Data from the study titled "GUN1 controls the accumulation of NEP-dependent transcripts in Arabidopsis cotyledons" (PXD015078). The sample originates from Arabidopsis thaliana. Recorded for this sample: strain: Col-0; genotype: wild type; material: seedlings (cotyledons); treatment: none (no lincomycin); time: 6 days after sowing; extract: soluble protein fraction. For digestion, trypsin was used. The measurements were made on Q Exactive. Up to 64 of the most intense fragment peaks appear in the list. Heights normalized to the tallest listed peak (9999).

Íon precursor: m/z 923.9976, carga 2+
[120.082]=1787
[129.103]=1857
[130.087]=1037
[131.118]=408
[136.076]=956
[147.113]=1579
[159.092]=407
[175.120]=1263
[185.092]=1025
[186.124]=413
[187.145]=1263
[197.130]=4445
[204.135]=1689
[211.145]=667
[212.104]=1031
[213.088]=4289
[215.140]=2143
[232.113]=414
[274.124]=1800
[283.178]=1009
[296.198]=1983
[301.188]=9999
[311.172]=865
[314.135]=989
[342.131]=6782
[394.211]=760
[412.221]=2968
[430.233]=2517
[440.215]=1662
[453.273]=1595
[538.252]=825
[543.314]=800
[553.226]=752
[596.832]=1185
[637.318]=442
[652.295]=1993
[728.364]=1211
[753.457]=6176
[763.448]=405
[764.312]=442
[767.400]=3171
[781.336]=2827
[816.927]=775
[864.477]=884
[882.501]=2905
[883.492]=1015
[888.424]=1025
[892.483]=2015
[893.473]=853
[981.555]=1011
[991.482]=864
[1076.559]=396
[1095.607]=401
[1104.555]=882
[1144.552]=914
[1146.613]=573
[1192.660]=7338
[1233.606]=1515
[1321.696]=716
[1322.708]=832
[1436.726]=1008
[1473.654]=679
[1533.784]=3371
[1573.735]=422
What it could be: {"LTVPDEPNVEPLIEPGK": "near certain, 99%"}
Formula: C83H135N19O28; Theoretical neutral mass: 1845.9724 Da; Bonds covered: 14 of 16; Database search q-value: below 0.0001; Precursor neutral mass: 1845.981 Da; Order not fixed by the main ion series: L1-T2, P11-L12
Annotated peaks:
[120.082]=1787 ?
[129.103]=1857 y1-H2O
[130.087]=1037 y1-NH3
[131.118]=408 ?
[136.076]=956 ?
[147.113]=1579 y1
[159.092]=407 ?
[175.120]=1263 ?
[185.092]=1025 internal PD-CO
[186.124]=413 y2-H2O
[187.145]=1263 a2
[197.130]=4445 b2-H2O
[204.135]=1689 y2
[211.145]=667 internal PL
[212.104]=1031 internal PN
[213.088]=4289 internal PD
[215.140]=2143 b2
[232.113]=414 ?
[274.124]=1800 ?
[283.178]=1009 y3-H2O
[296.198]=1983 b3-H2O
[301.188]=9999 y3
[311.172]=865 internal PNV
[314.135]=989 ?
[342.131]=6782 internal PDE
[394.211]=760 ?
[412.221]=2968 y4-H2O
[430.233]=2517 y4
[440.215]=1662 internal EPNV
[453.273]=1595 internal EPLI
[538.252]=825 ?
[543.314]=800 y5
[553.226]=752 internal PDEPN
[596.832]=1185 y11++
[637.318]=442 b6-H2O
[652.295]=1993 internal PDEPNV
[728.364]=1211 ?
[753.457]=6176 y7
[763.448]=405 ?
[764.312]=442 ?
[767.400]=3171 y14++
[781.336]=2827 ?
[816.927]=775 y15++
[864.477]=884 y8-H2O
[882.501]=2905 y8
[883.492]=1015 ?
[888.424]=1025 ?
[892.483]=2015 ?
[893.473]=853 ?
[981.555]=1011 y9
[991.482]=864 ?
[1076.559]=396 ?
[1095.607]=401 y10
[1104.555]=882 ?
[1144.552]=914 ?
[1146.613]=573 ?
[1192.660]=7338 y11
[1233.606]=1515 ?
[1321.696]=716 y12
[1322.708]=832 y12 isotope
[1436.726]=1008 y13
[1473.654]=679 ?
[1533.784]=3371 y14
[1573.735]=422 ?